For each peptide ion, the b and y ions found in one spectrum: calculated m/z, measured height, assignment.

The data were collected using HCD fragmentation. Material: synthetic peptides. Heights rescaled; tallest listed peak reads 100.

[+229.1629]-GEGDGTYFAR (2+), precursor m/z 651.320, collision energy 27
175.12:39% = y1
246.16:5% = y2
287.19:5% = b1
416.23:18% = b2
588.28:100% = b4
714.36:95% = y6
746.35:18% = b6
886.41:14% = y8
909.42:33% = b7
1015.45:6% = y9
1056.48:19% = b8
1127.52:22% = b9

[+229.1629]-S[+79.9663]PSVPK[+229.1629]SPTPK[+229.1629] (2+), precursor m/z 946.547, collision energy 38
376.28:10% = y1
397.17:48% = b1
473.33:100% = y2
558.36:2% = y6++
574.38:6% = y3
606.89:98% = y7++
656.42:13% = y8++
671.43:48% = y4
680.32:3% = b4
699.94:2% = y9++
748.47:55% = y10++
758.46:28% = y5
1115.72:3% = y6
1212.77:50% = y7
1311.84:4% = y8
1398.87:2% = y9
1495.92:6% = y10

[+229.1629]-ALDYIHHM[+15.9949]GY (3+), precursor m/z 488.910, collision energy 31
182.08:13% = y1
239.10:7% = y2
301.21:8% = b1
330.63:4% = y5++
386.14:3% = y3
387.17:2% = y6++
414.29:11% = b2
468.71:2% = y7++
471.77:11% = b6++
523.20:10% = y4
529.32:100% = b3
540.30:22% = b7++
613.81:8% = b8++
642.32:8% = b9++
660.26:17% = y5
692.38:60% = b4
773.34:3% = y6
805.47:27% = b5
942.52:27% = b6

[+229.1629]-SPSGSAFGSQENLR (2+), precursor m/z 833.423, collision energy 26
175.12:19% = y1
288.20:5% = y2
317.20:100% = b1
402.25:17% = y3
501.29:6% = b3
531.29:2% = y4
558.31:4% = b4
645.34:10% = b5
675.33:30% = y13++
716.38:15% = b6
746.38:11% = y6
803.40:12% = y7
863.45:15% = b7
920.47:6% = b8
950.47:11% = y8
1007.50:6% = b9
1021.51:7% = y9
1108.54:6% = y10
1135.56:6% = b10
1165.56:7% = y11
1252.59:5% = y12
1264.60:15% = b11
1349.64:91% = y13
1378.64:7% = b12
1491.73:8% = b13

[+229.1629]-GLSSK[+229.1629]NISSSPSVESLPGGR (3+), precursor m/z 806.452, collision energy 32
175.12:16% = y1
232.14:3% = y2
287.19:9% = b1
289.16:3% = y3
386.21:64% = y4
400.28:13% = b2
466.30:17% = b5++
487.31:7% = b3
499.30:9% = y5
499.77:7% = y10++
523.32:60% = b6++
543.28:3% = y11++
579.87:79% = b7++
586.33:43% = y6
623.38:59% = b8++
666.90:49% = b9++
710.41:100% = b10++
715.37:17% = y7
802.46:33% = b12++
814.44:9% = y8
851.99:19% = b13++
901.47:9% = y9
916.51:35% = b14++
922.51:5% = y16++
960.03:31% = b15++
966.02:6% = y17++
998.53:44% = y10
1009.54:12% = y18++
1016.57:21% = b16++
1045.64:2% = b6
1066.08:4% = y19++
1085.56:15% = y11
1122.12:11% = b19++
1172.59:14% = y12
1259.62:25% = y13
1372.71:3% = y14
1419.82:2% = b10
1486.75:2% = y15

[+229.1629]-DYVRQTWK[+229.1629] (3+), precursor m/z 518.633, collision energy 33
281.68:9% = y2++
332.21:5% = y3++
345.20:58% = b1
376.28:96% = y1
382.22:78% = b4++
396.23:2% = y4++
446.25:15% = b5++
474.28:6% = y5++
496.77:12% = b6++
508.26:58% = b2
523.82:10% = y6++
562.36:74% = y2
589.81:12% = b7++
605.35:100% = y7++
607.33:39% = b3
663.40:47% = y3
763.43:4% = b4
791.46:23% = y4
992.54:2% = b6

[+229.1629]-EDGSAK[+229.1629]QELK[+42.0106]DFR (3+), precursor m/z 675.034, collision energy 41
175.12:26% = y1
322.19:100% = y2
359.21:8% = b1
437.21:3% = y3
474.24:19% = b2
523.80:11% = b6++
531.26:4% = b3
587.83:5% = b7++
607.32:2% = y4
618.29:5% = b4
652.35:10% = b8++
689.33:5% = b5
703.40:1% = y9++
708.89:2% = b9++
720.40:4% = y5
775.43:3% = y11++
832.94:1% = y12++
851.46:3% = b11++
924.99:5% = b12++
977.51:6% = y7
1046.59:3% = b6